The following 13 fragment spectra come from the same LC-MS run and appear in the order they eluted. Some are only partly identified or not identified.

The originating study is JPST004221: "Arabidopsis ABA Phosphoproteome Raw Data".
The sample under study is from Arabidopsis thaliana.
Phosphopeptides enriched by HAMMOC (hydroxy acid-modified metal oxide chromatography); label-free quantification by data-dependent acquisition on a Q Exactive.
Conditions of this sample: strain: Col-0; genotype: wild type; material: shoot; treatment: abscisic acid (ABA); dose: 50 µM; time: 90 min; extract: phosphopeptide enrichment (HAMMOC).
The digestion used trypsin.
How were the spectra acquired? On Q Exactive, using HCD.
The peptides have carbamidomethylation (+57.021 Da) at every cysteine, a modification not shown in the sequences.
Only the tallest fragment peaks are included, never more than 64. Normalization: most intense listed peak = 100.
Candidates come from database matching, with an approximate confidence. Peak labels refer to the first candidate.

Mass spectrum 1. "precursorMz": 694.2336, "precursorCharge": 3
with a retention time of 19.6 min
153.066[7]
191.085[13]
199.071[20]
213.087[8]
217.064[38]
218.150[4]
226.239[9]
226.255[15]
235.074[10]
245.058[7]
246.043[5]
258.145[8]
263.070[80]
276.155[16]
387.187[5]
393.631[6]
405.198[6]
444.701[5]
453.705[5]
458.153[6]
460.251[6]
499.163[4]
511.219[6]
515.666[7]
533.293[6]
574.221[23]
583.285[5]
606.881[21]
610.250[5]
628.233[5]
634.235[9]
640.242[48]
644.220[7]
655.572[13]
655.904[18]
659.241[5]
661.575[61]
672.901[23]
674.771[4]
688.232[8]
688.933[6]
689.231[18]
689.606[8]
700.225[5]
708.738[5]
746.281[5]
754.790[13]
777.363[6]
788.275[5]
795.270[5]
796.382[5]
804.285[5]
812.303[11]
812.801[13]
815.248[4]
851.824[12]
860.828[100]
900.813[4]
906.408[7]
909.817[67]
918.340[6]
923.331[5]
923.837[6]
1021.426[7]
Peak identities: y2 +EK (276.155); y3 +E (405.198); y4 +K (533.293); y6 +DE (777.363); y7 +E (906.408); y7^2+ (453.705); y8 +D (1021.426); y8^2+ (511.219); y10^2+ +S[Phospho]E (659.241); y14^2+ (909.817); y14^3+ (606.881); b2 +M[Oxidation]D (263.070); y2-H2O (258.145); y3-H2O (387.187); y7-H2O^2+ (444.701); y10-H3PO4^2+ (610.250); y11-H3PO4^2+ (674.771); y12-H3PO4^2+ (754.790); y12-NH3^2+ (795.270); y13-H3PO4^2+ (812.303); y14-H3PO4^2+ (860.828); y14-H2O^2+ (900.813); y15-H3PO4^2+ (918.340); b2-CH4SO (199.071); b2-H2O (245.058); b6-CH4SO (700.225); a2 (235.074); parent-H3PO4^3+ (661.575); parent-CH4SO^3+ (672.901); parent-H2O^3+ (688.232); int(DP) (213.087); y13-H3PO4^2+ isotope (812.801)
Peptide call: M[Oxidation]DPDCES[Phospho]EDEDEKEEK - 0.99
Mass error: -1.0 ppm

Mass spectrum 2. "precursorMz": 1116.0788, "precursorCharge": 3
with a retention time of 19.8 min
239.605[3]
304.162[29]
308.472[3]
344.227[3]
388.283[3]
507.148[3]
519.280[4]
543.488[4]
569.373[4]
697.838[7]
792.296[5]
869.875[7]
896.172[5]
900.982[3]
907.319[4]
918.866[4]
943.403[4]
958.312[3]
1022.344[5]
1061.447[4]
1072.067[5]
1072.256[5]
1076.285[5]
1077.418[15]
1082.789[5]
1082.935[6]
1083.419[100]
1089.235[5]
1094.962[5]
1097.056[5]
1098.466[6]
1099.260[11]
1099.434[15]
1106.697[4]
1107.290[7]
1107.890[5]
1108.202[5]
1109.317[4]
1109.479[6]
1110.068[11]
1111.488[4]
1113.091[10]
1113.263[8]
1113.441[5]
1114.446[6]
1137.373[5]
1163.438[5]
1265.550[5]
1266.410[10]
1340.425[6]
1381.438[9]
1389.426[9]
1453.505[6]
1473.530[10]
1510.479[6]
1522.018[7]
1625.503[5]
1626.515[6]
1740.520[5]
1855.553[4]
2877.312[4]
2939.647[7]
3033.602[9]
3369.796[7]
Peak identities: y2 +ER (304.162); y6 (792.296); y7 +D (907.319); y8 +D (1022.344); y9 +D (1137.373); y10 +E (1266.410); y11 +D (1381.438); y12 +E (1510.479); y13 +D (1625.503); y14 +D (1740.520); y15 +D (1855.553); y23^2+ (1389.426); b3 +SKK (344.227); b5 +PK (569.373); b16^2+ (918.866); b26^2+ (1522.018); y23-H3PO4^2+ (1340.425); b16-H3PO4^2+ (869.875); parent-H3PO4^3+ (1083.419); parent-H2O^3+ (1110.068); y13 isotope (1626.515)
Peptide call: SKKPKPGNQS[Phospho]DEDDDDEDEDDDDEEDER - 0.90
Mass error: +2.1 ppm

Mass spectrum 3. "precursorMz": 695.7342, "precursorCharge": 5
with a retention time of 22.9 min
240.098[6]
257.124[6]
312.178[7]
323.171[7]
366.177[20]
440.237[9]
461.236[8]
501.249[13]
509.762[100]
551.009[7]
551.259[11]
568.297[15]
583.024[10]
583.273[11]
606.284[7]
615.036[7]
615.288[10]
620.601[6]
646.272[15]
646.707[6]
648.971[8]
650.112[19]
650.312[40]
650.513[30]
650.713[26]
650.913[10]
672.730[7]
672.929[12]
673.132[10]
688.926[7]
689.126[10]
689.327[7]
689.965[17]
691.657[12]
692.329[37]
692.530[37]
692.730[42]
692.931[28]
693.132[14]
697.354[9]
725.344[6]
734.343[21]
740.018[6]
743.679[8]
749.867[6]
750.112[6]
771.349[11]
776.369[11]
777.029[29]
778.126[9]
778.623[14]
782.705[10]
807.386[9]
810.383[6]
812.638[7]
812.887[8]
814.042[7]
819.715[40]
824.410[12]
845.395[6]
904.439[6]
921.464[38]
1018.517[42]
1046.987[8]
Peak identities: y2 +HR (312.178); y3 +Q (440.237); y4 +Q (568.297); y6 +QQ (824.410); y7 +P (921.464); y7^2+ (461.236); y8 +P (1018.517); y8^2+ (509.762); y26^5+ (650.112); y27^5+ +L (672.730); b3 +DLH (366.177); b7 (771.349); b13^2+ (776.369); b15^3+ +HQ (606.284); b16^3+ +Q (648.971); b17^3+ +Q (691.657); b18^3+ +Q (734.343); b19^3+ +Q (777.029); b20^3+ +Q (819.715); y6-NH3 (807.386); y7-NH3 (904.439); y8-NH3^2+ (501.249); parent-NH3^5+ (692.329); int(QQ) (257.124); int(QPP) (323.171); y26^5+ isotope (650.312); y26^5+ 2nd isotope (650.513); y26^5+ 3rd isotope (650.713); y27^5+ isotope (672.929); y27^5+ 2nd isotope (673.132); parent-NH3^5+ isotope (692.530); parent-NH3^5+ 2nd isotope (692.730); parent-NH3^5+ 3rd isotope (692.931)
Peptide call: DLHNSGFLQHHQHHQQQQQQPPQQQQHR - 0.99
Mass error: +0.3 ppm

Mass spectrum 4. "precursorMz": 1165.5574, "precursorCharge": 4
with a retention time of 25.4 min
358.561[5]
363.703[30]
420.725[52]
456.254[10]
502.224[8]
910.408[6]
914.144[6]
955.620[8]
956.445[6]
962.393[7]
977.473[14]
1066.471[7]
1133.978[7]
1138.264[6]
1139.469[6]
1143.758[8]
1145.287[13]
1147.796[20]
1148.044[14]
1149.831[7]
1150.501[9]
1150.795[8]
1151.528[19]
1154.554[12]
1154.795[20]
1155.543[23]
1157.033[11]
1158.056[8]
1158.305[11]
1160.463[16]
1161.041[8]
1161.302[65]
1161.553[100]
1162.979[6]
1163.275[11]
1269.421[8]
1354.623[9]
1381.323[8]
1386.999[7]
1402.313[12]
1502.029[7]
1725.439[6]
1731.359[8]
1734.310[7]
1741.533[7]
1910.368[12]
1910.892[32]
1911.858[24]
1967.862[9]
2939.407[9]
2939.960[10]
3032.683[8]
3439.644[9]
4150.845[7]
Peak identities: y4 (456.254); y6^2+ +NR (363.703); y7^2+ +N (420.725); b4 (502.224); b15 (1910.892); b18^2+ +QQQ (1148.044); b33^2+ (1910.368); parent-H2O^4+ (1161.041); parent-NH3^4+ (1161.302); parent-NH3^4+ isotope (1161.553)
Peptide call: RSEEQQQQQQQQQQQQQQQQRPPPSSTSSSVADNNRPPSR - 0.60; else other - 0.40

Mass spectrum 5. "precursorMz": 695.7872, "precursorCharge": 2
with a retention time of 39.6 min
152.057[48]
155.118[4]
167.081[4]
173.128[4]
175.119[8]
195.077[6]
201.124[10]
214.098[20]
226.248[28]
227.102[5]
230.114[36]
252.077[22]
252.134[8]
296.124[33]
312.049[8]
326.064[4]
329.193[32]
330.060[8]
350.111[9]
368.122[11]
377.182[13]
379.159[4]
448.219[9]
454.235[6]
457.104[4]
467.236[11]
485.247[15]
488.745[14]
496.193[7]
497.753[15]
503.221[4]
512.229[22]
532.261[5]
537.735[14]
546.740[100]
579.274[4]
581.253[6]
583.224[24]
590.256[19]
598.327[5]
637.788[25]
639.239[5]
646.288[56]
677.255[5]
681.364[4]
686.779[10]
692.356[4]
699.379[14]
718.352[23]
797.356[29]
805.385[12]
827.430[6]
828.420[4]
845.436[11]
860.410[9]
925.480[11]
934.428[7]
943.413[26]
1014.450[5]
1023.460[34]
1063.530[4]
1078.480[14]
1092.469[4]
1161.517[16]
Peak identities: y1 +R (175.119); y3 +PG (329.193); y4 +S[Phospho] (496.193); y5 +S (583.224); y7 +TI (797.356); y9 +PE (1023.460); y9^2+ (512.229); y11^2+ +SS[Phospho] (639.239); b2 +IS (201.124); b3 +S[Phospho] (368.122); y5-H3PO4 (485.247); y6-H3PO4 (598.327); y7-H3PO4 (699.379); y8-H3PO4 (828.420); y9-H3PO4 (925.480); y9-H2O^2+ (503.221); y10-H3PO4 (1092.469); y10-H3PO4^2+ (546.740); y11-H3PO4^2+ (590.256); b3-H2O (350.111); b6-H2O (677.255); a2 (173.128); parent-H2O^2+ (686.779); int(PE) (227.102)
Peptide call: ISS[Phospho]PETISS[Phospho]PGR - 0.95
Mass error: +1.4 ppm

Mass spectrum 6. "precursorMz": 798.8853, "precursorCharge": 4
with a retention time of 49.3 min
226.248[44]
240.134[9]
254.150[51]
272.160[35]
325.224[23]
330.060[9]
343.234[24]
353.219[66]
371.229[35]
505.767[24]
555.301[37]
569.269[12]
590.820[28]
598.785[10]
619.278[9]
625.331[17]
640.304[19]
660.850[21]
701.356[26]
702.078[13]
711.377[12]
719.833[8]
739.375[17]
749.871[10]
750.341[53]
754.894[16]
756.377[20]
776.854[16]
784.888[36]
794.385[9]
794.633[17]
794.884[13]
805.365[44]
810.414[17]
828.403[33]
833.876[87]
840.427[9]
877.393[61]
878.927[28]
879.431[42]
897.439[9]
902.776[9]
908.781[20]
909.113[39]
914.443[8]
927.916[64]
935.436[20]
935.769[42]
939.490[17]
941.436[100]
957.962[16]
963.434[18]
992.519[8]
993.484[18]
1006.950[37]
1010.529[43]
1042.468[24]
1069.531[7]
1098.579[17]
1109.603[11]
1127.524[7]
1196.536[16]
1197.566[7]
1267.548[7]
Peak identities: y10^2+ (598.785); y14^2+ (719.833); y16^2+ +GG (776.854); y17^2+ +G (805.365); y18^2+ +G (833.876); y19^2+ +S (877.393); y20^2+ +T (927.916); y21^2+ +A (963.434); y22^2+ +S (1006.950); y23^2+ +A (1042.468); y25^2+ +AV (1127.524); y33^3+ (941.436); b3 +LAS (272.160); b4 +V (371.229); b11 (840.427); b12 +V (939.490); b13 +A (1010.529); b14 +V (1109.603); y10-H3PO4 (1098.579); y17-H3PO4^2+ (756.377); y18-H3PO4^2+ (784.888); y19-H3PO4^2+ (828.403); y20-H3PO4^2+ (878.927); y21-H3PO4^2+ (914.443); y22-H3PO4^2+ (957.962); y23-H3PO4^2+ (993.484); b3-H2O (254.150); b4-H2O (353.219); b13-H2O (992.519); a4 (343.234); parent-H2O^4+ (794.385); parent-NH3^4+ (794.633); int(APA) (240.134); parent-NH3^4+ isotope (794.884); y20-H3PO4^2+ isotope (879.431)
Peptide call: LASVPSGGGGGVAVASATSGGGGGGGAPAAES[Phospho]KKEEK - 0.90
Mass error: +0.8 ppm

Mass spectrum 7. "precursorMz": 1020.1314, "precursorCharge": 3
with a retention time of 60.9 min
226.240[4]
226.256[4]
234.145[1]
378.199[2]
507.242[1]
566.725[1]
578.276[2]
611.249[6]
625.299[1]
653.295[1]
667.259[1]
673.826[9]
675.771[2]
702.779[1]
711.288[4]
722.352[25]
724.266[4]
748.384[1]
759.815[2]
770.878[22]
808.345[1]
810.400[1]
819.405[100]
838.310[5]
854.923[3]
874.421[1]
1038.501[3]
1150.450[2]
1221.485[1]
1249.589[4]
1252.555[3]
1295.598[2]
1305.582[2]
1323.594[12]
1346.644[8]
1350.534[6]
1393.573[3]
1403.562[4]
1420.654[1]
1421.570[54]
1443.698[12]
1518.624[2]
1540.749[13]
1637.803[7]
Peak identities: y2 +SK (234.145); y4 +GS (378.199); y5 +E (507.242); y6 +A (578.276); y8 +AV (748.384); y13 (1249.589); y13^2+ (625.299); y14 +P (1346.644); y14^2+ (673.826); y15 +P (1443.698); y15^2+ (722.352); y16 +P (1540.749); y16^2+ (770.878); y17 +P (1637.803); y17^2+ (819.405); y18^2+ +A (854.923); b6 (724.266); b7 +N (838.310); b10 +PTN (1150.450); b11 +A (1221.485); b11^2+ (611.249); b12 +E (1350.534); b12^2+ (675.771); b13 +A (1421.570); b13^2+ (711.288); b14 +P (1518.624); b14^2+ (759.815); b15^2+ +P (808.345); y17-H2O^2+ (810.400); b10-H2O^2+ (566.725); b12-H3PO4 (1252.555); b12-NH3^2+ (667.259); b13-H3PO4 (1323.594); b13-H2O (1403.562); b13-NH3^2+ (702.779); b14-H3PO4 (1420.654); a13 (1393.573)
Peptide call: [Acetyl]-SSS[Phospho]PSRNPTNAEAPPPPPTSTDAVAEGSSK - 0.45; else [Acetyl]-S[Phospho]SSPSRNPTNAEAPPPPPTSTDAVAEGSSK - 0.35; else [Acetyl]-SS[Phospho]SPSRNPTNAEAPPPPPTSTDAVAEGSSK - 0.10; else [Acetyl]-SSSPS[Phospho]RNPTNAEAPPPPPTSTDAVAEGSSK - 0.10

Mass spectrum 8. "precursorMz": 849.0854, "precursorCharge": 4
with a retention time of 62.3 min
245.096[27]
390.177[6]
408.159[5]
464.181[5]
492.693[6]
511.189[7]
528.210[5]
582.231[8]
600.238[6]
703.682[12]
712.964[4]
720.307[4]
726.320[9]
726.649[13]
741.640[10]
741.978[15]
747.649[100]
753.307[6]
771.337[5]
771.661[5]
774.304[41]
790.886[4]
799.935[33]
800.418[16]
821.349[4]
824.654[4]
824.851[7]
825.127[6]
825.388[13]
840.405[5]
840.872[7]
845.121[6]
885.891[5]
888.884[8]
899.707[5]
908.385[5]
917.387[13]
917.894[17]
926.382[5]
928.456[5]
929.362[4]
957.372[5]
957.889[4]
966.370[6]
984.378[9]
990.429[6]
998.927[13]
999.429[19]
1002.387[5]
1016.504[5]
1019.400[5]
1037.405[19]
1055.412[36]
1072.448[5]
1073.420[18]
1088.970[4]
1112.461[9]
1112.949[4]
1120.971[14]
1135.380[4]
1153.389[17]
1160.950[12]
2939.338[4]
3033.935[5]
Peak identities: y3 +HFS (390.177); y16^2+ (888.884); y17^2+ +G (917.387); y18^2+ +Y (998.927); y19^2+ +M[Oxidation] (1072.448); y20^2+ +P (1120.971); y20^3+ (747.649); b9 (600.238); b16 (1153.389); y17-H2O^2+ (908.385); y20-CH4SO^2+ (1088.970); y20-NH3^2+ (1112.461); b8-H2O (511.189); b9-H2O (582.231); b15-H3PO4 (984.378); b16-H3PO4 (1055.412); b16-H2O (1135.380); int(PM[Oxidation]Y) (408.159); y17^2+ isotope (917.894); y18^2+ isotope (999.429)
Peptide call: EGGGGGGGAGSGS[Phospho]GGAPM[Oxidation]YGGGMVTTM[Oxidation]GHQFSHHFS - 0.35; else EGGGGGGGAGS[Phospho]GSGGAPM[Oxidation]YGGGMVTTM[Oxidation]GHQFSHHFS - 0.15; else EGGGGGGGAGS[Phospho]GSGGAPM[Oxidation]YGGGM[Oxidation]VTTMGHQFSHHFS - 0.10; else other - 0.40

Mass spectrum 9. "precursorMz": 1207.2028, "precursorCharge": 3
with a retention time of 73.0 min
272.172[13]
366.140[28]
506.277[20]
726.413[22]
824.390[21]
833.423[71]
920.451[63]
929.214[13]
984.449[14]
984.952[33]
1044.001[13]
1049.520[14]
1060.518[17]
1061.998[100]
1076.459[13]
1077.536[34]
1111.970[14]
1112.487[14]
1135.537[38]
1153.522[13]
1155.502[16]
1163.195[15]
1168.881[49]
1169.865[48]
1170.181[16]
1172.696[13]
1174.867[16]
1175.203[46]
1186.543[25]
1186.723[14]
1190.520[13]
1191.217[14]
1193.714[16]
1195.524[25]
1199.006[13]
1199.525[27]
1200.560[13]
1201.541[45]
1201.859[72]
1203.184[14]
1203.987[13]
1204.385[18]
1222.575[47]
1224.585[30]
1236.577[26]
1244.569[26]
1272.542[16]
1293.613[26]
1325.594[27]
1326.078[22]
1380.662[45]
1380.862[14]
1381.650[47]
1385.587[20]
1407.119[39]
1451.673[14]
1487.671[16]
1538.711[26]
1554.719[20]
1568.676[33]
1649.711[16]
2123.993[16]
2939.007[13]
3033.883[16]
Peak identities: y4 (506.277); y7 +PET (833.423); y8 +S (920.451); y10 +SQ (1135.537); y11 +S (1222.575); y12 +A (1293.613); y13 +S (1380.662); y14 +A (1451.673); y15 +S (1538.711); y20^2+ (984.449); b10 (1077.536); b11 +F (1224.585); b24^2+ (1199.525); y22-H3PO4 (2123.993); b8-NH3 (824.390); b10-NH3 (1060.518); b13-NH3 (1381.650); b15-H3PO4 (1554.719); b21-NH3^2+ (1076.459); b22-NH3^2+ (1111.970); b23-NH3^2+ (1155.502); b24-H2O^2+ (1190.520); b28-NH3^2+ (1385.587); parent-NH3^3+ (1201.541)
Peptide call: IPQNSDVSHVFSSSS[Phospho]PSSSASASASSQSPETAM[Oxidation]IR - 0.35; else IPQNSDVSHVFSS[Phospho]SSPSSSASASASSQSPETAM[Oxidation]IR - 0.20; else IPQNSDVSHVFS[Phospho]SSSPSSSASASASSQSPETAM[Oxidation]IR - 0.15; else IPQNSDVSHVFSSS[Phospho]SPSSSASASASSQSPETAM[Oxidation]IR - 0.15; else other - 0.15

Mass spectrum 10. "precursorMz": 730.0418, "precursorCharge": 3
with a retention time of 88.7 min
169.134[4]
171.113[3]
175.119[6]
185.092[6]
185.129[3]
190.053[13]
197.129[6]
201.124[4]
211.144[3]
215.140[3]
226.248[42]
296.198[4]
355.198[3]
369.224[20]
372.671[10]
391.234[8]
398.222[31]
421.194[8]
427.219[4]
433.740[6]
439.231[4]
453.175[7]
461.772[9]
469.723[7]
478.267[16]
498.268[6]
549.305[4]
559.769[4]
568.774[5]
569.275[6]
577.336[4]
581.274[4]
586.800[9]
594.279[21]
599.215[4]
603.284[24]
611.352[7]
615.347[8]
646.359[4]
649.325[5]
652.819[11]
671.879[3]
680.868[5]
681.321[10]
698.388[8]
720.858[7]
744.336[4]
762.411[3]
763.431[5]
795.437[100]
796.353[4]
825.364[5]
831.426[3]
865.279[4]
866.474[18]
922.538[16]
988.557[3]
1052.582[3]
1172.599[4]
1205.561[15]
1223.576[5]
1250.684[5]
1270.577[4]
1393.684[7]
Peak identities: y1 +R (175.119); y3 +PP (369.224); y4 +E (498.268); y5 +L (611.352); y6 +S (698.388); y7 +P (795.437); y7^2+ (398.222); y8 +A (866.474); y8^2+ (433.740); y10 +SV (1052.582); y12 +PT (1250.684); b2 +LA (185.129); b4 +ST[Phospho] (453.175); b7 +PPP (744.336); b12 (1223.576); b14 +VA (1393.684); y15-H2O^2+ (762.411); b4-H3PO4 (355.198); b6-H3PO4 (549.305); b7-H3PO4 (646.359); b12-H2O (1205.561); int(VA) (171.113); int(PS) (185.092); int(SL) (201.124); int(PSLE) (427.219)
Peptide call: LAST[Phospho]PPPPPPTSVAPSLEPPR - 0.65; else LAS[Phospho]TPPPPPPTSVAPSLEPPR - 0.35

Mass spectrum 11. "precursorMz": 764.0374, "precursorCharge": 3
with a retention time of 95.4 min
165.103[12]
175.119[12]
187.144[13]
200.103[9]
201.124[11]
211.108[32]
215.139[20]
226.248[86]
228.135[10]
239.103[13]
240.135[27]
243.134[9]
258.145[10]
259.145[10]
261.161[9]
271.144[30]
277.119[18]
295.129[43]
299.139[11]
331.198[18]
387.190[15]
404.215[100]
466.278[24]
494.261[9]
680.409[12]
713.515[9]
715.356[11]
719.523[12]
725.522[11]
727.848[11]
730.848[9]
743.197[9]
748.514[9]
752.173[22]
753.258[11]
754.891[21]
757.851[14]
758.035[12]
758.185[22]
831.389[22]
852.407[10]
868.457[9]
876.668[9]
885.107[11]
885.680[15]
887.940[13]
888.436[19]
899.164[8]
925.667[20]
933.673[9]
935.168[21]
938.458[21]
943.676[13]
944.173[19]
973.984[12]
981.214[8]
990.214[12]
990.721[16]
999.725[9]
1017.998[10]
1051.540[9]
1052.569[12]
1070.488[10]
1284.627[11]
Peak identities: y1 +R (175.119); y7 (852.407); y9 +AK (1051.540); y15^2+ (831.389); y16^2+ +L (887.940); y17^2+ +T (938.458); y18^2+ +A (973.984); b3 +AGA (200.103); parent-H2O^3+ (758.035); y16^2+ isotope (888.436)
Peptide call: AGAGSATLSM[Oxidation]AYAAAKFADACLR - 0.90
Mass error: +1.0 ppm

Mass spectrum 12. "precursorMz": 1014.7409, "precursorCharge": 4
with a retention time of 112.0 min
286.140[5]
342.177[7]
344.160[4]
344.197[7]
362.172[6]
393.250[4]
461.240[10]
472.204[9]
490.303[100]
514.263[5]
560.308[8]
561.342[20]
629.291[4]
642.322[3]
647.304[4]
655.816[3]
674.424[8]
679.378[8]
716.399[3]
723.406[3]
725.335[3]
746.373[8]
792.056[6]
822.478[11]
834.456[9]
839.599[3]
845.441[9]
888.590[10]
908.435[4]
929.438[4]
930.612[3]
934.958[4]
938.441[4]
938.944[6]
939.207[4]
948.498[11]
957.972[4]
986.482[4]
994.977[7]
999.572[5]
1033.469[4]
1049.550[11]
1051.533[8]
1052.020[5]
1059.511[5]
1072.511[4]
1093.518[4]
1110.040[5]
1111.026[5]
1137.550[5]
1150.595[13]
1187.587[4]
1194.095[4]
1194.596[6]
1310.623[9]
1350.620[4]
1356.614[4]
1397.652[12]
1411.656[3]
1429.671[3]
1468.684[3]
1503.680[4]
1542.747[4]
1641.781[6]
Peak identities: y3 +FVK (393.250); y4 +P (490.303); y5 +A (561.342); y6 +L (674.424); y7 +C (834.456); y8 +N (948.498); y9 +T (1049.550); y10 +T (1150.595); y11 +C (1310.623); y11^2+ (655.816); y12 +S (1397.652); y13 +A (1468.684); b3 +GDI (286.140); b6 +PTY (647.304); b7 +V (746.373); b8 +V (845.441); b21^2+ (1137.550); b22^2+ +I (1194.095); b6-H2O (629.291); int(GVNA) (342.177); int(PTY-H2O) (344.160); int(PFV) (344.197); int(PTY) (362.172); int(PTYV) (461.240); int(PTYVV) (560.308); b22^2+ isotope (1194.596)
Peptide call: GDIPTYVVGVNAELYSHEDTIISNASCTTNCLAPFVK - 0.99
Mass error: +1.3 ppm

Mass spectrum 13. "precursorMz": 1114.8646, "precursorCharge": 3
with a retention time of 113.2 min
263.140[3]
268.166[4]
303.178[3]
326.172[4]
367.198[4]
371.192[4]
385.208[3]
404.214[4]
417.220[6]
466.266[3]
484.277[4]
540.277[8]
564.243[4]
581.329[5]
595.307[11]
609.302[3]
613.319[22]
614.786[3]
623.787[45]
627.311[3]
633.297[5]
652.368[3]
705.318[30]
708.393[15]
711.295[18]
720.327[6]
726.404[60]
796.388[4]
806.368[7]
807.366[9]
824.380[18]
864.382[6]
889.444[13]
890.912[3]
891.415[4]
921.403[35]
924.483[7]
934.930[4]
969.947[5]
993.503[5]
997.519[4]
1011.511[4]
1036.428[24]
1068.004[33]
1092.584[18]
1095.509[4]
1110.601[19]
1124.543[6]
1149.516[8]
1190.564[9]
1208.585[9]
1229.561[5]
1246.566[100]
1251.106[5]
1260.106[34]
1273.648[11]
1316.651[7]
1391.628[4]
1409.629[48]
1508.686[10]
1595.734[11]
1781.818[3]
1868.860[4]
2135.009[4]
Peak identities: y2 +QR (303.178); y3 +N (417.220); y5 +SE (633.297); y6 +S (720.327); y7 +S (807.366); y8 +G (864.382); y9 +G (921.403); y10 +D (1036.428); y11 +L (1149.516); y12 +P (1246.566); y12^2+ (623.787); y13 +Y (1409.629); y13^2+ (705.318); y14 +V (1508.686); y15 +S (1595.734); y17^2+ +GQ (890.912); y19^2+ +AS (969.947); y21 +PV (2135.009); y21^2+ (1068.004); y22^2+ +L (1124.543); y25^2+ +PSS (1260.106); y26^2+ +L (1316.651); b6 (711.295); b7 +L (824.380); b10 +PSS (1095.509); b11 +L (1208.585); y12-H2O^2+ (614.786); y13-H2O (1391.628); y25-H2O^2+ (1251.106); b4-H3PO4 (371.192); b5-H3PO4 (484.277); b5-H2O (564.243); b6-H3PO4 (613.319); b7-H3PO4 (726.404); b7-H2O (806.368); b10-H3PO4 (997.519); b11-H3PO4 (1110.601); b11-H2O (1190.564); a7 (796.388); int(VY) (263.140); int(PVA) (268.166); int(PLD) (326.172); int(LPSS) (385.208); int(PVASGQ) (540.277); int(PSSLPV) (581.329); y17^2+ isotope (891.415)
Peptide call: TLS[Phospho]SLELPSSLPVASGQSVYPLDGGSSSENQR - 0.50; else T[Phospho]LSSLELPSSLPVASGQSVYPLDGGSSSENQR - 0.25; else TLSS[Phospho]LELPSSLPVASGQSVYPLDGGSSSENQR - 0.25